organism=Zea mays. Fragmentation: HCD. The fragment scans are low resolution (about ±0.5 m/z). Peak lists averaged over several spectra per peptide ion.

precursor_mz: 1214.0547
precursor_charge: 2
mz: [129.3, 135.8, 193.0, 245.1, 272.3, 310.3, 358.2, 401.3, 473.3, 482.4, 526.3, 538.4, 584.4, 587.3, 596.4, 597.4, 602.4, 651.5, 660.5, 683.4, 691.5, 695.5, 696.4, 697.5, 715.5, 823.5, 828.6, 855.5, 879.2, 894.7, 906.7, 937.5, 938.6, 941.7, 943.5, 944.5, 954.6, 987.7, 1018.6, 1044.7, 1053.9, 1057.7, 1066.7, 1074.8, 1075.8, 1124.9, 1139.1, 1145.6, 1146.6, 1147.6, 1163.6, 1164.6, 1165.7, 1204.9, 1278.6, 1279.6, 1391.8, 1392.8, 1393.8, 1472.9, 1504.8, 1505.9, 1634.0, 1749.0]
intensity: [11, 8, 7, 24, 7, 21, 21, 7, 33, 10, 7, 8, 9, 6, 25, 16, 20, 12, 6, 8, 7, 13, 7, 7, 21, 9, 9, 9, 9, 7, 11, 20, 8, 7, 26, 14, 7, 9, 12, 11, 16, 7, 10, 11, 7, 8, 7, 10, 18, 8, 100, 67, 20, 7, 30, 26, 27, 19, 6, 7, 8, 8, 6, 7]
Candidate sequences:
1. GYTPM(+15.99)LDEILDPENQVNGDYK	99%
Mods: oxidation on M5
Chemical formula: C105H159N25O39S
Calculated monoisotopic mass: 2426.0948 Da
Bonds covered: 14 of 20
Stretches of unproven order: G1-T3, P4-L6, G18-D19, Y20-K21
Annotated peaks:
1163.6,y10
1164.6,y10 13C
1278.6,y11
1391.8,y12
1279.6,y11 13C
596.4,y5
310.3,y2
937.5,y8
1392.8,y12 13C
1146.6,y10-NH3
1053.9,y18++
695.5,y6
651.5,a6
1018.6,b9-H2O
1044.7,y18-H2O++
482.4,y4
1145.6,y10-H2O
1066.7,y9
823.5,y7
1147.6,y10-NH3 13C
1504.8,y13
938.6,y8 13C
1505.9,y13 13C
538.4,a5
401.3,b4-H2O
1749.0,y15
1472.9,b13-H2O
193.0,a2
1634.0,y14